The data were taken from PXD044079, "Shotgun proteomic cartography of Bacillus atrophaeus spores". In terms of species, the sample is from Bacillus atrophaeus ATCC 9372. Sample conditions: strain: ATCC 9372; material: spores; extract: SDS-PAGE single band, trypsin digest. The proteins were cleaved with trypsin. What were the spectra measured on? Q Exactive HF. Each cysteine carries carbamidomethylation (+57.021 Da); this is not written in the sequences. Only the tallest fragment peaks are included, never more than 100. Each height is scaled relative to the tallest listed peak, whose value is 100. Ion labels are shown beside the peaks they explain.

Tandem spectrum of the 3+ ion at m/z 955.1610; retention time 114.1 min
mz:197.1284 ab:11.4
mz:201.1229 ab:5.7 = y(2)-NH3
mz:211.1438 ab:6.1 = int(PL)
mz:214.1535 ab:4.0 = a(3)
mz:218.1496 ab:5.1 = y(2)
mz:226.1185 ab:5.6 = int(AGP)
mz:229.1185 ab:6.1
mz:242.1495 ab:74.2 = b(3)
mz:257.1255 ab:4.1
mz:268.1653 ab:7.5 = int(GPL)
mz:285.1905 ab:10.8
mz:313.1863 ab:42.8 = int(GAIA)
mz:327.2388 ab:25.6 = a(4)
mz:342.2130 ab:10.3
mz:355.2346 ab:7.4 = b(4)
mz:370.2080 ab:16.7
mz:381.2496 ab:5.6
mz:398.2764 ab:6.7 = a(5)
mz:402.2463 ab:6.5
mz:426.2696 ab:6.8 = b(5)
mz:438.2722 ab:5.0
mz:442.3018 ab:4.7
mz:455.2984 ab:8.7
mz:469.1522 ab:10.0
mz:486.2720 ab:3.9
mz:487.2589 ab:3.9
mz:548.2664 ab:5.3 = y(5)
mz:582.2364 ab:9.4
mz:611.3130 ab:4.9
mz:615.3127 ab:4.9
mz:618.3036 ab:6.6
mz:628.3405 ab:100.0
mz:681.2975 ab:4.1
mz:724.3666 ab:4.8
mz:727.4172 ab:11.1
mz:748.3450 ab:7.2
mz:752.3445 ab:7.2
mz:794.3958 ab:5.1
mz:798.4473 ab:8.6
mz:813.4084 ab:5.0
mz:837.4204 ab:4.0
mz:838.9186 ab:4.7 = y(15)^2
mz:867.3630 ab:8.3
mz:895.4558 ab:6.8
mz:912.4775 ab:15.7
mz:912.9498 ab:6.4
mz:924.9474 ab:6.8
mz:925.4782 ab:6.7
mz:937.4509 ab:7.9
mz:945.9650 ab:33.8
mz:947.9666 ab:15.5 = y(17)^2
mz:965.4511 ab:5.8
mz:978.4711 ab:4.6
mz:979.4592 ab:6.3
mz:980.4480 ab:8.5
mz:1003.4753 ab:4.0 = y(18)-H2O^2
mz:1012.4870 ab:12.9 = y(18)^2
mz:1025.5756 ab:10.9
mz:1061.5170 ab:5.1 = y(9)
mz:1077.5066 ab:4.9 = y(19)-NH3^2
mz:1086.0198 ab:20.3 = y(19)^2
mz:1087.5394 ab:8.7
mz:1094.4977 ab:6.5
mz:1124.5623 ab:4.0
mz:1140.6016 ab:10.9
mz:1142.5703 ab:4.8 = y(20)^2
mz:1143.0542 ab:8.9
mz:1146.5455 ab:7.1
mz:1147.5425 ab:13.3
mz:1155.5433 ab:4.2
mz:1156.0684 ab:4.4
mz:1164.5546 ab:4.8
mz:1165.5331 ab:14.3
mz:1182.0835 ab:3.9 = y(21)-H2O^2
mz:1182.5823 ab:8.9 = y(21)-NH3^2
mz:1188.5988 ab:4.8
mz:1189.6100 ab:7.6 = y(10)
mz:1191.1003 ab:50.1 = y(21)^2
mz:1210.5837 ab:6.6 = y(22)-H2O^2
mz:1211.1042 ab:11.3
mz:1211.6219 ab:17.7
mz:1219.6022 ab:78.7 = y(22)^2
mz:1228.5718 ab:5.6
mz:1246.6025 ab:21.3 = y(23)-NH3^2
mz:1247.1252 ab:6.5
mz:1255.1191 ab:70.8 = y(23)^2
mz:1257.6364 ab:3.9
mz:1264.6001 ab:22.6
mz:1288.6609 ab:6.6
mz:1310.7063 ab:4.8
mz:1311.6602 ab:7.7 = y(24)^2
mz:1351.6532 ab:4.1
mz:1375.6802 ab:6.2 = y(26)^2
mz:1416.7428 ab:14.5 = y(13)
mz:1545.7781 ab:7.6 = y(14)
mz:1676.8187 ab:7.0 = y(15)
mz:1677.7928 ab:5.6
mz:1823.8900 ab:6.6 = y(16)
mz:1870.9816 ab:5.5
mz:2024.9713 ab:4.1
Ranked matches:
1. IGAIAGPLFEAFMEGAVKDRLENSEAK, 0.99
Share of listed intensity explained: 48%; Cleavages seen: 17 of 26; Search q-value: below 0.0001; Measured neutral mass: 2862.461 Da